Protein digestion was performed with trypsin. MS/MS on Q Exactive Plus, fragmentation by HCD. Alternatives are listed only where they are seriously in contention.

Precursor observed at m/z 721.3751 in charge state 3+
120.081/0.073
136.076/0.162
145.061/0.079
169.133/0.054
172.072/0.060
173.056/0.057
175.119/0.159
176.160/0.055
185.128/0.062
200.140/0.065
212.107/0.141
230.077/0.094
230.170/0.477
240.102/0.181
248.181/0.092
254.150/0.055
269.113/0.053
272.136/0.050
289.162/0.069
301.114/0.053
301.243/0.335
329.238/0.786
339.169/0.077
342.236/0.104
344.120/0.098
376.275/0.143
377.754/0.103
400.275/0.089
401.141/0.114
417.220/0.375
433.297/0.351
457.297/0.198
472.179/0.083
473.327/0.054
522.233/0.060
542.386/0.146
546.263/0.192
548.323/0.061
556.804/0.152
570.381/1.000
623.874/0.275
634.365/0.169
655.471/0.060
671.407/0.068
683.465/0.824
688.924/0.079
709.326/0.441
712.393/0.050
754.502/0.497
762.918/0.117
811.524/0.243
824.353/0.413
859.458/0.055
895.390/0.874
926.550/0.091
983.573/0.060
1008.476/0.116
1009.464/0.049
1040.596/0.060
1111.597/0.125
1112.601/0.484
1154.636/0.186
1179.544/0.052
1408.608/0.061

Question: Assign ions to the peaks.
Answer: 175.119 y1 +R | 289.162 y2 +N | 417.220 y4 +GA | 546.263 y5 +E | 709.326 y6 +Y | 824.353 y7 +D | 895.390 y8 +A | 1008.476 y9 +I | 1179.544 y11 +GN | 1408.608 y14 +GN[Deamidated]G | 400.275 b2 +[TMT6plex]-GI | 457.297 b3 +G | 570.381 b4 +I | 683.465 b5 +I | 754.502 b6 +A | 811.524 b7 +G | 926.550 b8 +N[Deamidated] | 983.573 b9 +G | 1040.596 b10 +G | 1154.636 b11 +N | 272.136 y2-17 | 542.386 a4 | 655.471 a5 | 145.061 internal-GN[Deamidated]-28 | 172.072 internal-GN | 173.056 internal-GN[Deamidated] | 185.128 internal-IA | 230.077 internal-GN[Deamidated]G | 301.114 internal-AGN[Deamidated]G | 344.120 internal-N[Deamidated]GGN | 136.076 immonium Y | 230.170 cleaved tag

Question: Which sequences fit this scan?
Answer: [TMT6plex]-GIGIIAGN[Deamidated]GGNIADYEGANR
Conf.: 99%

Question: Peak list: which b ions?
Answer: b2, b3, b4, b5, b6, b7, b8, b9, b10 and b11.

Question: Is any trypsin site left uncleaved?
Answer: Missed cleavages: none.

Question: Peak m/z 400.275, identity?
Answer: The ion b2 accounts for m/z 400.275: the first 2 residues (GI), charge 1+.